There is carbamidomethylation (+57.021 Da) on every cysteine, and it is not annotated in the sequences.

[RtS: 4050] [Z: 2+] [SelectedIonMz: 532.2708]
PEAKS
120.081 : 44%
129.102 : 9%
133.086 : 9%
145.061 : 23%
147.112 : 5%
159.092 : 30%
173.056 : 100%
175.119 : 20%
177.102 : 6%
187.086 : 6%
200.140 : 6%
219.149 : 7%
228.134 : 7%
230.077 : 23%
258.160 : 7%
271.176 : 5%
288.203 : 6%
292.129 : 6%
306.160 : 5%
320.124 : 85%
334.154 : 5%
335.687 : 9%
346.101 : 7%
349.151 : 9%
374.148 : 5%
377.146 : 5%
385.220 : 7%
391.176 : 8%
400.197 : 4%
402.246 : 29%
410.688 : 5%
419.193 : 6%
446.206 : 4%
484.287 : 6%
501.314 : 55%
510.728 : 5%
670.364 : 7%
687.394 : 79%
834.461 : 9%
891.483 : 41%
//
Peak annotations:
y1 +R	175.119
y2 +L	288.203
y3 +N	402.246
y4 +V	501.314
y5 +W	687.394
y6 +F	834.461
y7 +G	891.483
b1 +(+43.01)-E	173.056
b2 +G	230.077
b3 +F	377.146
y2-NH3	271.176
y3-NH3	385.220
y4-NH3	484.287
y5-NH3	670.364
y5-NH3++	335.687
a1	145.061
a3	349.151
int. NL-CO	200.140
int. NL	228.134
int. FW-CO	306.160
int. FW	334.154
int. GFW	391.176
int. WVN	400.197
imm. F	120.081
imm. W	159.092
Candidates:
1) (+43.01)-EGFWVNLR, probability 99%
Modifications: carbamylation on the N-terminus | Precursor mass error: +2.2 ppm | Matched intensity: 76% | From protein: Toll-like receptor 2 (TLR2, O60603) | Position in protein: 772-779 | Species: Homo sapiens | Order not shown by the fragments: none

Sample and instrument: Biological source: Homo sapiens. Sample conditions: clinical group: histologically normal; time: adult; material: monocytes; extract: basic reversed-phase peptide fractionation; method: basic reversed-phase fractionation, LTQ Orbitrap Elite; fraction: 22. Proteolysis: trypsin. Fragmentation = HCD.